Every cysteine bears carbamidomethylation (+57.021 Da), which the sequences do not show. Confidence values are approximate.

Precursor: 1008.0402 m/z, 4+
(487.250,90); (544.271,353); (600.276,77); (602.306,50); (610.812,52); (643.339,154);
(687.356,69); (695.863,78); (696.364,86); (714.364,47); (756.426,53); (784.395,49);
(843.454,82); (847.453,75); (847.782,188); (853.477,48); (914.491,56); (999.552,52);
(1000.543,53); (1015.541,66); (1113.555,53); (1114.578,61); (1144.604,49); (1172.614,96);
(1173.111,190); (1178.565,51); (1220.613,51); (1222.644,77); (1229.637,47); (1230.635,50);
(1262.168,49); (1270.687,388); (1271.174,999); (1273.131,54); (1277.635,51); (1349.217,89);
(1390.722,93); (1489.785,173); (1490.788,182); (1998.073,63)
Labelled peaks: 1271.174 -> b25^2+, 1270.687 -> y26^2+, 544.271 -> y6, 1173.111 -> y24^2+ iso1, 847.782 -> y26^3+ iso1, 1490.788 -> b14 iso1, 1489.785 -> b14, 643.339 -> y7, 1172.614 -> y24^2+, 1390.722 -> b13, 487.250 -> y5, 696.364 -> b13^2+ iso1, 843.454 -> y9, 695.863 -> b13^2+, 847.453 -> y26^3+, 687.356 -> b13-17^2+, 1015.541 -> y11, 914.491 -> y10, 756.426 -> y8, 610.812 -> b11^2+, 1220.613 -> b11, 1230.635 -> y13 iso1, 602.306 -> b11-17^2+, 1262.168 -> b25-18^2+, 1229.637 -> y13
Likeliest peptide: VLN[Deamidated]GLKETYNSLGVPVGSTVQAIQAMKDVTASLVGPDAGK
Confidence: 0.65
Close rivals: VLNGLKETYN[Deamidated]SLGVPVGSTVQAIQAMKDVTASLVGPDAGK (confidence 0.10)
Neutral mass: 4028.132 Da

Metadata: The sample: organism: cyanobacterial consortium (Candidatus Phormidium alkaliphilum with heterotrophic bacteria); material: cell pellet; treatment: 13C-bicarbonate (2% 13C); setting: stirred photobioreactor, 16:8 h light:dark. Peptides were generated by digestion with trypsin. The instrument was Q Exactive, and the fragmentation method was HCD.